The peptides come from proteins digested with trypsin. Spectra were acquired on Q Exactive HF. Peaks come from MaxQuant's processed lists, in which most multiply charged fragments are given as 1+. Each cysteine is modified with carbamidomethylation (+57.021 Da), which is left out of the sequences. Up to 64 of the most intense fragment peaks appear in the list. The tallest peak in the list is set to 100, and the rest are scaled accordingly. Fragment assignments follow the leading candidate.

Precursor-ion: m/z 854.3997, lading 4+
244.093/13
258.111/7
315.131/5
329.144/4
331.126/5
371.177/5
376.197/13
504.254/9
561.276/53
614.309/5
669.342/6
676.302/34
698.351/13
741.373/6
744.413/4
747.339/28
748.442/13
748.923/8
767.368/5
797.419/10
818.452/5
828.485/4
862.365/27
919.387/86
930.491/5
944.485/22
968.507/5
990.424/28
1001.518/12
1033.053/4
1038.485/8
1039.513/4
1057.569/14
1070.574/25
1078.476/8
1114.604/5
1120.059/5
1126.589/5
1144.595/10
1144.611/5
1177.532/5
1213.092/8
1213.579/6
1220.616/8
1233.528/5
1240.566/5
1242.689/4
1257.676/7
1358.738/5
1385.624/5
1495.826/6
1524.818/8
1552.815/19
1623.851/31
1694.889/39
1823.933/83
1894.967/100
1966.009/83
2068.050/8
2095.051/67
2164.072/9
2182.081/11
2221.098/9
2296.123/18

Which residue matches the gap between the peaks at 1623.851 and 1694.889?
Taking the difference yields 71.038, in agreement with alanine (A), residue mass 71.037.

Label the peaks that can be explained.
376.197 -> y(4) | 504.254 -> y(6) +GA | 561.276 -> y(7) +G | 676.302 -> y(8) +D | 747.339 -> y(9) +A | 862.365 -> y(10) +D | 919.387 -> y(11) +G | 990.424 -> y(12) +A | 698.351 -> b(6) | 797.419 -> b(7) +V | 944.485 -> b(8) +F | 1057.569 -> b(9) +I | 1144.595 -> b(10) +S | 1257.676 -> b(11) +L | 1358.738 -> b(12) +T | 1552.815 -> b(14) +GH | 1623.851 -> b(15) +A | 1694.889 -> b(16) +A | 1823.933 -> b(17) +E | 1894.967 -> b(18) +A | 1966.009 -> b(19) +A | 2095.051 -> b(20) +E | 2182.081 -> b(21) +S | 1120.059 -> b(22)²⁺ +G | 2296.123 -> b(23) +G | 1213.092 -> b(24)²⁺ +E | 1126.589 -> b(10)-H2O | 1039.513 -> b(20)-NH3²⁺ | 2164.072 -> b(21)-H2O | 2221.098 -> b(22)-H2O | 1524.818 -> a(14) | 244.093 -> GGE internal | 258.111 -> GEA internal | 315.131 -> GGEA internal | 331.126 -> ESGG internal

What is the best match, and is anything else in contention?
RPTLDDVFISLTGHAAEAAESGGEAGDADGGAGSGR
ID confidence: very strong
Alternative assignments: none close

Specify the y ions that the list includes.
y4, y6, y7, y8, y9, y10, y11 and y12.